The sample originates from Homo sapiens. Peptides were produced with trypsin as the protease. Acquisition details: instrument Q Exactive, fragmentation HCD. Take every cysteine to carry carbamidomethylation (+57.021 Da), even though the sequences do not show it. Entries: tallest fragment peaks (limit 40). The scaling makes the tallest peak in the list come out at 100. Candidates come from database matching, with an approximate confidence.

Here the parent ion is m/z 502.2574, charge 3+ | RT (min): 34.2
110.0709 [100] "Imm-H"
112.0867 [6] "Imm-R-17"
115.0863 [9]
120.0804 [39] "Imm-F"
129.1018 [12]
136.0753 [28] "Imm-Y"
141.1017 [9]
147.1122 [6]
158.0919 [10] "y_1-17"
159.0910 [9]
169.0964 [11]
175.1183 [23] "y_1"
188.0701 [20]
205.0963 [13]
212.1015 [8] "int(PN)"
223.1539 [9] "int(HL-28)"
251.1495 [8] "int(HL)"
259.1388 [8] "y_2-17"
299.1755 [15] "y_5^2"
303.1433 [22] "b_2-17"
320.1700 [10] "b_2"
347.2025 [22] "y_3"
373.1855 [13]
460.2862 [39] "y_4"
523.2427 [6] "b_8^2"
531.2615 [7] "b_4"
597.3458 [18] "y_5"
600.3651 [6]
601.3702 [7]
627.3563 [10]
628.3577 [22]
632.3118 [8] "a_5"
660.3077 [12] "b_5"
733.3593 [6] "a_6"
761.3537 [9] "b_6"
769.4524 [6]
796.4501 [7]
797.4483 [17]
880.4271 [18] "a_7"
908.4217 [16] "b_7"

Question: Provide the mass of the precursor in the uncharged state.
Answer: 1503.750 Da, the result of (m/z minus 1.00728) times 3.

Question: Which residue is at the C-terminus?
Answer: Arginine (R)

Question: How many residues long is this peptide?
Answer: 12 amino acid residues.

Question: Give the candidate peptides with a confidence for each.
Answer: {"YRPNETFHLATR": "99%"}

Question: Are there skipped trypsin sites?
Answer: None present.

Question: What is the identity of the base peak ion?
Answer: Peak m/z 110.0709 -> Imm-H: the immonium ion of histidine.

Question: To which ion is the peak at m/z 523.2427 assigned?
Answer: m/z 523.2427 is labelled b_8^2, which refers to the first 8 residues (YRPNETFH), charge 2+.

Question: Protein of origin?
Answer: Protein polybromo-1 (PBRM1, Q86U86), residues 999 to 1010.